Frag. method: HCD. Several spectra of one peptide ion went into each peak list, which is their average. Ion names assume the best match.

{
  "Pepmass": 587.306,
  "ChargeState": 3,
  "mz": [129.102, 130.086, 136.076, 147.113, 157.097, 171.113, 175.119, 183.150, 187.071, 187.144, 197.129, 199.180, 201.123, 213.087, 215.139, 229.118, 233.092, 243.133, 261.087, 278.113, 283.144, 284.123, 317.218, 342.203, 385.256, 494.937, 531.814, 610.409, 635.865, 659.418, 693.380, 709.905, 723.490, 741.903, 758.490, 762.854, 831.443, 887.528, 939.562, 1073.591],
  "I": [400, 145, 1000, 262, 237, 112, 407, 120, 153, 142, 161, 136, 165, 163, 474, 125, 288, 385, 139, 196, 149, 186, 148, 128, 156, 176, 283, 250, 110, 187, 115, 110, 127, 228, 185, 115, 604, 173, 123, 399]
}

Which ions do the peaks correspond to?
175.119 = y1+ +R, 385.256 = y3+ +PL, 610.409 = y5+ +PK, 723.490 = y6+ +L, 939.562 = y8+ +TD, 635.865 = y11++ +ALM(ox), 693.380 = y12++ +D, 741.903 = y13++ +P, 494.937 = y13+++, 278.113 = b2+ +YN, 709.905 = y13-CH4SO++, 261.087 = b2-NH3+, 284.123 = internal PDA, 136.076 = imm. Y

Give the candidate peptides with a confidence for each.
YNPDALM(ox)TDLPKPLR, firm